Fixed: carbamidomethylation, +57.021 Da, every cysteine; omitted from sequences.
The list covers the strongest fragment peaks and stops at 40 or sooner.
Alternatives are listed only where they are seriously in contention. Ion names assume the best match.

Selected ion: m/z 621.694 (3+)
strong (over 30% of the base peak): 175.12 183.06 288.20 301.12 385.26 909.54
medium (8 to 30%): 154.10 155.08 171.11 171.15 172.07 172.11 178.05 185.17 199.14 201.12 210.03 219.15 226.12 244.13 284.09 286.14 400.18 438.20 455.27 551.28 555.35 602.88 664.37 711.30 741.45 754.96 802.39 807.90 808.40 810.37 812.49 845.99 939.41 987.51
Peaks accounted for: y7 741.45, y8 +A 812.49, y9 +P 909.54, y9++ 455.27, b2 +NG 172.07, b3 +E 301.12, b4 +V 400.18, b3-NH3 284.09, internal PAG 226.12, internal GEV 286.14, internal PAGPD 438.20, internal PAGPDL 551.28
First choice: NGEVVVDKIPAGPDLIVK
Match probability: 0.90
Close rivals: n/a
Modifications: none
Formula: C84H143N21O26
Theoretical neutral mass: 1862.0513 Da
Share of listed intensity explained: 37%
Cleavages seen: 6 of 17
Taxon: Chlamydomonas reinhardtii
Precursor neutral mass: 1862.060 Da
Termini: one end was not made by the enzyme

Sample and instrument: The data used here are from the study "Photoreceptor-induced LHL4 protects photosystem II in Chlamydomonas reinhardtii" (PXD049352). The specimen is from Chlamydomonas reinhardtii. The study examines how the LHC-like protein LHL4, induced by UV-B and blue light photoreceptor signalling in Chlamydomonas reinhardtii, protects photosystem II under light stress. Crosslinking mass spectrometry was applied to LHL4-containing blue native gel bands from thylakoids to map its interaction with monomeric photosystem II core complexes. Proteins were subjected to digestion with trypsin. Instrument = Orbitrap Exploris 480.